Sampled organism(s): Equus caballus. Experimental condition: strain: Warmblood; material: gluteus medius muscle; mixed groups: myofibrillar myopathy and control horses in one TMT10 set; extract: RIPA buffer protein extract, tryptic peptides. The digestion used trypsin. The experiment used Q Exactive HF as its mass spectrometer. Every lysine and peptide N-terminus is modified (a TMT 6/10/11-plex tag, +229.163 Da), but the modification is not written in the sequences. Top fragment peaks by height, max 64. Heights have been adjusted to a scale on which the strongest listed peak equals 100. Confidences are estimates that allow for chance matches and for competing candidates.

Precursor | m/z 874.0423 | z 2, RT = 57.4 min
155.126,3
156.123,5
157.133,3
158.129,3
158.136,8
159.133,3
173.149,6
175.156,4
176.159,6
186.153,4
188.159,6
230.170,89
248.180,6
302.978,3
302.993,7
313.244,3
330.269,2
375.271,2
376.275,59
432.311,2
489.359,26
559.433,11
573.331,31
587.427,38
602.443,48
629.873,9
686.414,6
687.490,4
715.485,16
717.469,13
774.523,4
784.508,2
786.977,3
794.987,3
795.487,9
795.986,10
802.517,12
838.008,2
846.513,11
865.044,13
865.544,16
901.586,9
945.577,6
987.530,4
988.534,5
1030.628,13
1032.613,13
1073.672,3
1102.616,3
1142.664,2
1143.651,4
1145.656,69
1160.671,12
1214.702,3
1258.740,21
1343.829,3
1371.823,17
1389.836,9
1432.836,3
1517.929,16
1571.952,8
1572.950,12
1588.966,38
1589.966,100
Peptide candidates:
1. KQSVEDILK (99%)
Mods: only the fixed ones
Molecular formula: C70[13C]12H142N15[15N]3O22
Calculated monoisotopic mass: 1746.0860 Da
Mass error: -9.1 ppm
Matched intensity: 65%
Bond coverage: 8 of 8
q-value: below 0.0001
Protein match: Phosphoglucomutase-1 (PGM1, F6X8Q2)
Residues: 406-414
Taxon: Equus caballus
Explained peaks: 376.275 y1+ | 489.359 y2+ | 602.443 y3+ | 717.469 y4+ | 846.513 y5+ | 945.577 y6+ | 1032.613 y7+ | 1160.671 y8+ | 587.427 b1+ | 715.485 b2+ | 802.517 b3+ | 901.586 b4+ | 1030.628 b5+ | 1145.656 b6+ | 573.331 b6++ | 1258.740 b7+ | 629.873 b7++ | 1371.823 b8+ | 686.414 b8++ | 1142.664 y8-H2O+ | 1143.651 y8-NH3+ | 784.508 b3-H2O+ | 559.433 a1+ | 687.490 a2+ | 774.523 a3+ | 1343.829 a8+ | 865.044 parent-H2O++ | 865.544 parent-NH3++ | 230.170 whole tag